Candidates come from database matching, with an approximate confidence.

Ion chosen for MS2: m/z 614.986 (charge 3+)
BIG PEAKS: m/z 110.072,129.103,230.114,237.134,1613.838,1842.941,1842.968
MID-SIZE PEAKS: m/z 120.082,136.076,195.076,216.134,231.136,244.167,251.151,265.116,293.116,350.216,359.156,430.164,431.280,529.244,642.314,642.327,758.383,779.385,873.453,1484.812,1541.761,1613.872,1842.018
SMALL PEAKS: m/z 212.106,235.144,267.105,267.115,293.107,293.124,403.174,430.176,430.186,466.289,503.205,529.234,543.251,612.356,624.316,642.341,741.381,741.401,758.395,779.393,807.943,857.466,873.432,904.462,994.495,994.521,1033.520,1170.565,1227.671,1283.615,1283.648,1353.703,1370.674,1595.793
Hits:
1. TQEYVLHVYEHLSKP, fairly high
PTMs: none
Formula: C85H127N21O25
Calculated mass: 1841.9312 Da
Intensity explained: 37%
Bonds covered: 4 of 14
Taxon: Homo sapiens
Measured neutral mass: 1841.936 Da
Fragment ions: immonium H = 110.072, immonium Y = 136.076, b2-H2O = 212.106, b2 = 230.114, y2 = 244.167, VLH internal = 350.216, b3 = 359.156, YEH internal = 430.176, HVYE internal = 529.244, YEHL internal = 543.251, y7 = 873.453, y12 = 1484.812, y13 = 1613.838, prec = 1842.941

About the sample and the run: The sample derives from Homo sapiens. Experimental condition: run type: fraction series; strain: IHW09100; material: HLA-homozygous B lymphoblastoid cells; medium: RPMI with 15% fetal bovine serum and sodium pyruvate; extract: HLA-DQ-bound peptides (SPVL3 antibody affinity eluate); fraction: RP-HPLC fraction 22. Digestion: none; peptides measured without protease treatment. Measurements were performed with TripleTOF 5600 as the instrument.